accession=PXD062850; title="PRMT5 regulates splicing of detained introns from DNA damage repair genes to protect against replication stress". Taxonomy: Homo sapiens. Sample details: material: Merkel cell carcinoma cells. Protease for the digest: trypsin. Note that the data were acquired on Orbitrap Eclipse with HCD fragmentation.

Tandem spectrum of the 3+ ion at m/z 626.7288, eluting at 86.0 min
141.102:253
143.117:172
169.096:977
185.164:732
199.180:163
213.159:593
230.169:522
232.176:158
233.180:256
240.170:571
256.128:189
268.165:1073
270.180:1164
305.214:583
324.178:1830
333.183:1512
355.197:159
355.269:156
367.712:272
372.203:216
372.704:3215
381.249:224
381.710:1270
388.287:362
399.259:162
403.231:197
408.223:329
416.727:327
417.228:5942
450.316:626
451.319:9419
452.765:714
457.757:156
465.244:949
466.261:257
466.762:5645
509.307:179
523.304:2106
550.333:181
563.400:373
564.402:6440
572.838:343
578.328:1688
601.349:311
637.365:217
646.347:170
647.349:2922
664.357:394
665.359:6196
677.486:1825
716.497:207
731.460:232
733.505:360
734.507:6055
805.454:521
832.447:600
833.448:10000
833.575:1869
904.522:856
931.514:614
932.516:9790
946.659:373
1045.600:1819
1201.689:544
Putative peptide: (tmtpro)-C(cam)LSPAVIVGLLK(tmtpro)
Match probability: 99%
Not ruled out: n/a
Monoisotopic mass: 1877.1669 Da
Share of listed intensity explained: 69%
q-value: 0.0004
Source protein: D-3-phosphoglycerate dehydrogenase (PHGDH, O43175)
Location: 369-380
Neutral mass: 1877.165 Da
Peptide ends: one end was not made by the enzyme
Assigned peaks: 833.45 [b5] | 932.52 [b6] | 451.32 [y1] | 564.40 [y2] | 665.36 [b3] | 734.51 [y4] | 647.35 [b3-H2O] | 833.58 [y5] | 677.49 [y3] | 1045.60 [b7] | 578.33 [b2] | 270.18 [int(IVG)] | 268.17 [int(PAV)] | 169.10 [int(PA)] | 465.24 [b1] | 904.52 [a6] | 185.16 [int(VI-CO)] | 213.16 [int(VI)] | 305.21 [cleaved tag] | 1201.69 [b9] | 805.45 [a5] | 946.66 [y6] | 141.10 [int(PA-CO)] | 381.25 [int(PAVI)] | 637.37 [a3] | 716.50 [y4-H2O] | 256.13 [int(SPA)] | 550.33 [a2] | 355.20 [int(SPAV)]